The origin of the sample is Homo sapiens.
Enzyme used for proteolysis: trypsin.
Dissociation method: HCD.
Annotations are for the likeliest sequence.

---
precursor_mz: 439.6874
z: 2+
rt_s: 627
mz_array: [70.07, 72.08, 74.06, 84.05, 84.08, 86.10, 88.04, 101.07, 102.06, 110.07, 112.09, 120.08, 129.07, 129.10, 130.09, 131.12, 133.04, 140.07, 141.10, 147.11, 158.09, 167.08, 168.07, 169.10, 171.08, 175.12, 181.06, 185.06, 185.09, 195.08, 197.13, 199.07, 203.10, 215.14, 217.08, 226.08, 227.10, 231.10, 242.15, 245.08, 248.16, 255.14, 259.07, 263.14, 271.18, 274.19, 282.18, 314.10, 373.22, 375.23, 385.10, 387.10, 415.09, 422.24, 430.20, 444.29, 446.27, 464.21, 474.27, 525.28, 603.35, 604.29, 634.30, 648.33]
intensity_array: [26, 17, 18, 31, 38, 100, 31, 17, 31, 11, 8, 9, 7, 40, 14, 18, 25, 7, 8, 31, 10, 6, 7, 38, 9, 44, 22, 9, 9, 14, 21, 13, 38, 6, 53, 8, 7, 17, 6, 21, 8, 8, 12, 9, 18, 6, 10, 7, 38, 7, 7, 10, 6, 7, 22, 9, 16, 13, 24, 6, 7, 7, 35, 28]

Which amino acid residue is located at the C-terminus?
R, that is, arginine.

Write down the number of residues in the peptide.
Length: 7 residues.

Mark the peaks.
175.12 → y1
373.22 → y3
474.27 → y4
634.30 → y5
245.08 → b2
158.09 → y1-NH3
387.10 → b3-H2O
88.04 → a1
217.08 → a2
70.07 → imm P
74.06 → imm T
84.05 → imm E-H2O
102.06 → imm E
112.09 → imm R-NH3
133.04 → imm C(cam)

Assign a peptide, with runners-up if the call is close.
DEC(cam)TPTR
Posterior probability: 90%
Other contenders: none

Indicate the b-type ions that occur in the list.
b2.